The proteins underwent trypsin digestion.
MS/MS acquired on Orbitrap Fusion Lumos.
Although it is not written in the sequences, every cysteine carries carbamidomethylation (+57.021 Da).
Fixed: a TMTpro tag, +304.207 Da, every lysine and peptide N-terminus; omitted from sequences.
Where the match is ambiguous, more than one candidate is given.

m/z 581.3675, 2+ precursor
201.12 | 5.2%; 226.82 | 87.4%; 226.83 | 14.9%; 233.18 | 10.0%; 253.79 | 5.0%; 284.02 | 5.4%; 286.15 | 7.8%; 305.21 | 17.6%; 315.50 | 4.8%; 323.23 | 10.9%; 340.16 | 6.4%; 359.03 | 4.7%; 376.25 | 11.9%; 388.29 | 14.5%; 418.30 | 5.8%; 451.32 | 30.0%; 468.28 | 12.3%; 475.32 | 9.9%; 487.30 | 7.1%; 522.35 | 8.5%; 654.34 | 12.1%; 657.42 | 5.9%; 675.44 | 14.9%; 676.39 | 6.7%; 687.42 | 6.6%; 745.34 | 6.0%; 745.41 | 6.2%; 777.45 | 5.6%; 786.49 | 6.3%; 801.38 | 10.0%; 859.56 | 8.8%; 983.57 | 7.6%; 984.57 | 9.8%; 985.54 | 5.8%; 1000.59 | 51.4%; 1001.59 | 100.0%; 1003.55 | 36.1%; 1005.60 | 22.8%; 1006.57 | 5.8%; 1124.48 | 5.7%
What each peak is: 487.30 -> y4; 687.42 -> y6; 786.49 -> y7; 376.25 -> b1; 475.32 -> b2; 675.44 -> b4; 859.56 -> b6; 286.15 -> y2-NH3; 657.42 -> b4-H2O; 305.21 -> cleaved tag
Best match: AVLSLAQR (90%)
Elemental formula: C45[13C]7H93N13[15N]2O14 | Theoretical neutral mass: 1160.7202 Da | Matched intensity: 16% | Measured neutral mass: 1160.720 Da | Order taken from the database: L3-S4, L5-A6, Q7-R8